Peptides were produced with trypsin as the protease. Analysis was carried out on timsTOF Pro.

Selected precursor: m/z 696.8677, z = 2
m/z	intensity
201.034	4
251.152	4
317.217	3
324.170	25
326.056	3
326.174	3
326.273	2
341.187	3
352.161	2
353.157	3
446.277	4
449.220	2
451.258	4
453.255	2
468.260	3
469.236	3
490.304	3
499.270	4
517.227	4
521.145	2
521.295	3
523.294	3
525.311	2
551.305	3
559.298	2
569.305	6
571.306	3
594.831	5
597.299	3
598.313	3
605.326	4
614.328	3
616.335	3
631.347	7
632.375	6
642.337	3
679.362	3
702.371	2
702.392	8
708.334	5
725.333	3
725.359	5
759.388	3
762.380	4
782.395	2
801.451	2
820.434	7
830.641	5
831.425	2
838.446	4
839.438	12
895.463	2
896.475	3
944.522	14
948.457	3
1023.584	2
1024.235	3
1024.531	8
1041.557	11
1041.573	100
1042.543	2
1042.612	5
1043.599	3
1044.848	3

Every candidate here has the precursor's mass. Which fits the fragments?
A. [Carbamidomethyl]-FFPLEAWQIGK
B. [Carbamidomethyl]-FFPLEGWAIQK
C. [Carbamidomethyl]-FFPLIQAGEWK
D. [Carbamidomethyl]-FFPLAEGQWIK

Answer: A

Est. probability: 85%
Matched peaks: 317.217 is y3 | 324.170 is a2 | 352.161 is b2 | 449.220 is b3 | 521.295 is y9(2+) | 594.831 is y10(2+) | 597.299 is internal PLEAW | 614.328 is y5-NH3 | 631.347 is y5 | 702.392 is y6 | 725.359 is internal PLEAWQ | 762.380 is b6 | 831.425 is y7 | 944.522 is y8 | 948.457 is b7 | 1024.531 is y9-NH3 | 1041.573 is y9